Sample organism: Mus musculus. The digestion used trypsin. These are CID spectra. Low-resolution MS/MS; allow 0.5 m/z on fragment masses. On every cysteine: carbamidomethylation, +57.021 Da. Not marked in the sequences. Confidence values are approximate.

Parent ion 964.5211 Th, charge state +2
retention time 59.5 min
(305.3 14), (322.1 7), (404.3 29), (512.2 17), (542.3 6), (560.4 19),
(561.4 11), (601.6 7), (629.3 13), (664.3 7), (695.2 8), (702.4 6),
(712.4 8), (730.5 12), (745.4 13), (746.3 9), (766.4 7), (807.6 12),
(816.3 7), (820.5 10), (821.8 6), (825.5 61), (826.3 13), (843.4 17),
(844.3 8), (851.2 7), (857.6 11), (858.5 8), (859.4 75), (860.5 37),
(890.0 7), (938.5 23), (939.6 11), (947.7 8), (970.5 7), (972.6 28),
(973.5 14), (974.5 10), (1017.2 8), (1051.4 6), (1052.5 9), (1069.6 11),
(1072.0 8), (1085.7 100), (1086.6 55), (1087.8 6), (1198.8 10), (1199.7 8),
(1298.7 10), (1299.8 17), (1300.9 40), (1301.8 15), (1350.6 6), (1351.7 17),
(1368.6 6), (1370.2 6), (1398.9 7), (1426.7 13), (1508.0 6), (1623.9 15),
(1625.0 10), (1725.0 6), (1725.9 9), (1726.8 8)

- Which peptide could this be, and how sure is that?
  EEVGDVTILINNAGVVTGK
Match confidence: confident

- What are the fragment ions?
  y3 = 305.3, y4 = 404.3, y6 = 560.4, y8 = 745.4, y9 = 859.4, y10 = 972.6, y11 = 1085.7, y12 = 1198.8, y13 = 1299.8, y14 = 1398.9, b6 = 629.3, b7 = 730.5, b8 = 843.4, b10 = 1069.6, b13 = 1368.6, b16 = 1623.9, b17 = 1725.0, y6-H2O = 542.3, b5-H2O = 512.2, b7-H2O = 712.4, b8-H2O = 825.5, b9-H2O = 938.5, b10-H2O = 1051.4, b13-H2O = 1350.6, b13-NH3 = 1351.7, a7 = 702.4, b8-H2O 13C = 826.3, b8 13C = 844.3, y9 13C = 860.5, b9-H2O 13C = 939.6, y10 13C = 973.5, y11 13C = 1086.6, y12 13C = 1199.7, b16 13C = 1625.0

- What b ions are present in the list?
  b6, b7, b8, b10, b13, b16 and b17.

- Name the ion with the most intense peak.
  Assignment for m/z 1085.7: y11, i.e. the last 11 residues (LINNAGVVTGK), charge 1+.

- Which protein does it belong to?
  Short-chain dehydrogenase/reductase family 16C member 6 (Sdr16c6, Q05A13), residues 110 to 128.